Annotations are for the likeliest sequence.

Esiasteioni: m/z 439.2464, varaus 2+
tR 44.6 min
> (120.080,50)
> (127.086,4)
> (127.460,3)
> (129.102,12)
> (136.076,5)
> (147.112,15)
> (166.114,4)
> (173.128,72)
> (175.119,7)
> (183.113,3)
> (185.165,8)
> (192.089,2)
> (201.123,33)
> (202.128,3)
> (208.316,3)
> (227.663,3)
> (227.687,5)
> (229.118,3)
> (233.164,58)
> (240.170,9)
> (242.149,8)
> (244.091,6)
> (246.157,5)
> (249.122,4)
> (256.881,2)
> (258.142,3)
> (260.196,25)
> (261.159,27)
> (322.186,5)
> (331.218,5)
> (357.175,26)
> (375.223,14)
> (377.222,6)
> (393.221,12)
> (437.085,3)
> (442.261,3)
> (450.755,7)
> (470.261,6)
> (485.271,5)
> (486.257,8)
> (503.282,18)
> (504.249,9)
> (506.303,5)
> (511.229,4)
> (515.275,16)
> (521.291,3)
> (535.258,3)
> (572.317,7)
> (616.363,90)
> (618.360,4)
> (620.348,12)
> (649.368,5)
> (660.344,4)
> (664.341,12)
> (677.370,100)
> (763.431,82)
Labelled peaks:
y1 175.119
y2 246.157
y3 393.221
y4 506.303
y5 620.348
y6 677.370
b2 201.123
b3 258.142
b5 485.271
y6-NH3 660.344
b2-H2O 183.113
a2 173.128
Imm-F 120.080
b2 isotope 202.128
Possible peptides:
* SLGNLFAR	very strong
Mods: none
Molecular formula: C39H64N12O11
Monoisotopic mass: 876.4818 Da
Mass error: -4.0 ppm
Matched intensity: 37%
Source protein: Protein FAM3C (FAM3C, Q92520)
Location: 34-41
Precursor neutral mass: 876.478 Da
Termini: one end was not made by the enzyme
Order taken from the database: S1-L2

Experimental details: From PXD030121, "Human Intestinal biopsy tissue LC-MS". The sample is from Homo sapiens. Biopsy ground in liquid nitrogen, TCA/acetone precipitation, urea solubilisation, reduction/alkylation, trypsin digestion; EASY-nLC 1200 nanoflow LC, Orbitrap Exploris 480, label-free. Sample details: material: colon biopsy tissue; clinical group: severe ulcerative colitis; treatment: none (no infliximab history). Protein cleavage by trypsin. Spectra from Orbitrap Exploris 480, fragmentation method HCD.